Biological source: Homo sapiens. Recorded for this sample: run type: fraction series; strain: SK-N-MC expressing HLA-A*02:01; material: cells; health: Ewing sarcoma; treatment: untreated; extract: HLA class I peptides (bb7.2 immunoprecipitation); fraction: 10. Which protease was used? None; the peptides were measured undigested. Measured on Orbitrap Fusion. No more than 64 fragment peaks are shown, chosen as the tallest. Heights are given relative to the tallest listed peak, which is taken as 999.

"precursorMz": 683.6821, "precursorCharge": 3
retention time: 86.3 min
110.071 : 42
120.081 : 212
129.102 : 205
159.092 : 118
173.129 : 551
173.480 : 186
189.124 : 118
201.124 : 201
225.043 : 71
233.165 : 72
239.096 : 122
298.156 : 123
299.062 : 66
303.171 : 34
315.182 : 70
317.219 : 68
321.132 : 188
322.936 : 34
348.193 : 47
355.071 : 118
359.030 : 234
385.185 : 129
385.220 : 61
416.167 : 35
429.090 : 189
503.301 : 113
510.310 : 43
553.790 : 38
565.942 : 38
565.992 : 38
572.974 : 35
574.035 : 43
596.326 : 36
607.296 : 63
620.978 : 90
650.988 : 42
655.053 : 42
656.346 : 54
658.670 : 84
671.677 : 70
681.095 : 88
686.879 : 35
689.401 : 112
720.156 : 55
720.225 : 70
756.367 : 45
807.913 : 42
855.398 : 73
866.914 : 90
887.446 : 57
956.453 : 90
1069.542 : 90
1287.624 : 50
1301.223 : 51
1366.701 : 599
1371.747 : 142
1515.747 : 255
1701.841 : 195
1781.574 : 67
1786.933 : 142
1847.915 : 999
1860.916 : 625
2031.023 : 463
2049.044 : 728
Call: SLFSVVEHSGSTESVWKLG
Match confidence: very high, 99%
Modified residues: none | Protein match: Microtubule cross-linking factor 2 (MTCL2, O94964) | Protein's organism: Homo sapiens | Observed mass: 2048.024 Da
Peaks accounted for: 189.124 = y(2) | 317.219 = y(3) | 503.301 = y(4) | 689.401 = y(6) | 1287.624 = y(12) | 1515.747 = y(14) | 807.913 = y(15)++ | 1701.841 = y(16) | 201.124 = b(2) | 348.193 = b(3) | 866.914 = b(16)++ | 1860.916 = b(17) | 607.296 = b(12)-H2O++ | 173.129 = a(2) | 2049.044 = p | 110.071 = imm H | 120.081 = imm F | 159.092 = imm W